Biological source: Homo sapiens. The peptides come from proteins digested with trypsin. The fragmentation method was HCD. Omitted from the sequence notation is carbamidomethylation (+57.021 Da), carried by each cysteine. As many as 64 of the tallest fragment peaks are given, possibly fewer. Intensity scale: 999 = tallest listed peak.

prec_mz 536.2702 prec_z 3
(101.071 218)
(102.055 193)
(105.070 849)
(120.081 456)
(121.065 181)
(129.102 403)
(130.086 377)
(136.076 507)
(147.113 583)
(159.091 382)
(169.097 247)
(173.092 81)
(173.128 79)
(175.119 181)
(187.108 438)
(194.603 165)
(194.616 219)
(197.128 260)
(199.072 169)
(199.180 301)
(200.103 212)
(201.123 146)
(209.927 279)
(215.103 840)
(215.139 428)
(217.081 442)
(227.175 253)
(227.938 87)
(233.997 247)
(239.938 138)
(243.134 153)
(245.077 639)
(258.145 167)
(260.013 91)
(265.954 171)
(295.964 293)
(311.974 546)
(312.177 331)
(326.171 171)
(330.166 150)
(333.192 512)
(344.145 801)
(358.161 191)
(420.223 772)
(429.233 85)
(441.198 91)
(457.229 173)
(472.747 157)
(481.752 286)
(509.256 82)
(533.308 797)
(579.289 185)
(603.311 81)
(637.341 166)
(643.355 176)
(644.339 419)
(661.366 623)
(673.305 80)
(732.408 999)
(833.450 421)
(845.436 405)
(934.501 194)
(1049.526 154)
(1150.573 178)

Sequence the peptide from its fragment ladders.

With m/z 536.2702 and charge 3+, the precursor has a neutral mass of 1605.789 Da.

The y series goes from the C-terminus, and its starting value is water plus a proton (19.018):
y1 147.113: +128.095 = K
y2 333.192: +186.079 = W
y3 420.223: +87.031 = S
y4 533.308: +113.085 = L/I
y5 661.366: +128.058 = Q
y6 732.408: +71.042 = A
y7 833.450: +101.042 = T
y8 934.501: +101.051 = T
y9 1049.526: +115.025 = D
y10 1150.573: +101.047 = T
Remaining mass between the last y ion and MH+: 456.22 = an unassigned stretch

b ladder (N-terminus first), start = proton (1.007):
b2 215.103: +214.096 = maybe D + V; order not shown
b3 344.145: +129.042 = E
b4 457.229: +113.084 = L/I
b6 673.305: +216.076 = maybe D + T, or E + S; order not shown

What the steps support is [gap 214.096]ELTDTTAQLSWK; they leave the rest open. Leu and Ile weigh the same, so both are written L.

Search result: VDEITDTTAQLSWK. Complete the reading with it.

- VD: calculated 214.095, observed 214.096
Peptide mass: 1605.789 Da (calculated).

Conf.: 99%
Fragment ions:
  732.408 y6
  215.103 b2
  344.145 b3
  533.308 y4
  420.223 y3
  245.077 internal-DE
  661.366 y5
  147.113 y1
  333.192 y2
  217.081 internal-TD
  187.108 a2
  215.139 internal-IT
  833.450 y7
  644.339 y5-NH3
  129.102 y1-H2O
  159.091 immonium W
  130.086 y1-NH3
  197.128 internal-IT-H2O
  101.071 immonium Q
  200.103 internal-AQ
  934.501 y8
  102.055 immonium E
  358.161 internal-DEI
  1150.573 y10
  643.355 y5-H2O
  457.229 b4
  199.072 internal-TD-H2O
  1049.526 y9
  243.134 internal-EI
  330.166 internal-ITD
  201.123 internal-LS
  429.233 a4
  173.092 internal-TA
  673.305 b6
  173.128 internal-LS-CO